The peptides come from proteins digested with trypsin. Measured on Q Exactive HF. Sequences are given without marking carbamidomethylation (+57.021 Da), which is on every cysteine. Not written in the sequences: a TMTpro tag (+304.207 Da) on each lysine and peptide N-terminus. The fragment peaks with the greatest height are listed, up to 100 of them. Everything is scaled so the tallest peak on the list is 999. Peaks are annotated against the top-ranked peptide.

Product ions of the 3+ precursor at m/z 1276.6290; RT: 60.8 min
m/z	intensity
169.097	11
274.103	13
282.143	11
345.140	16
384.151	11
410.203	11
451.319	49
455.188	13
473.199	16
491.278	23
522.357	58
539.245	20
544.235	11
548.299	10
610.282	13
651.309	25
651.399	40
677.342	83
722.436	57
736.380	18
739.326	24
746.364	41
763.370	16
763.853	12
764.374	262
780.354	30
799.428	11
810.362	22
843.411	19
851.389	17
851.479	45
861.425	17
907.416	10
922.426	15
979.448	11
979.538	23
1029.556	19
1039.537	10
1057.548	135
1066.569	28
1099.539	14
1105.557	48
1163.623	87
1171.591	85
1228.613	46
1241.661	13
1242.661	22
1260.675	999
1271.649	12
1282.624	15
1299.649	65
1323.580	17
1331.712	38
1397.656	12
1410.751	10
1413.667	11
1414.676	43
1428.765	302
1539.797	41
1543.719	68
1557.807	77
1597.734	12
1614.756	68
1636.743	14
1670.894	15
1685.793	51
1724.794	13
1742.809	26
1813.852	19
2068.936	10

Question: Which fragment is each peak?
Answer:
451.319 → y1
522.357 → y2
651.399 → y3
722.436 → y4
851.479 → y5
979.538 → y6
1066.569 → y7
1163.623 → y8
1260.675 → y9
1331.712 → y10
1428.765 → y11
1557.807 → y12
1670.894 → y13
491.278 → b2
548.299 → b3
677.342 → b4
764.374 → b5
861.425 → b6
1057.548 → b8
1171.591 → b9
1228.613 → b10
1299.649 → b11
1414.676 → b12
1543.719 → b13
1614.756 → b14
1685.793 → b15
1742.809 → b16
1813.852 → b17
1242.661 → y9-18
1410.751 → y11-18
1539.797 → y12-18
746.364 → b5-18
843.411 → b6-18
1039.537 → b8-18
1282.624 → b11-17
1397.656 → b12-17
1597.734 → b14-17
1724.794 → b16-18
2068.936 → b20-18
736.380 → a5
1029.556 → a8
1271.649 → a11
169.097 → internal PA
274.103 → internal GES
282.143 → internal SPP
345.140 → internal SQE
410.203 → internal PPSQ
539.245 → internal PPSQE
610.282 → internal PPSQEA

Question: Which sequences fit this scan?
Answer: GEGESPPVNGADEAAGATGDAIEPAPPSQEAEAK
Posterior probability: 0.99

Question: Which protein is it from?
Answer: MARCKS-related protein (Marcksl1, Q9EPH2), residues 44 to 77.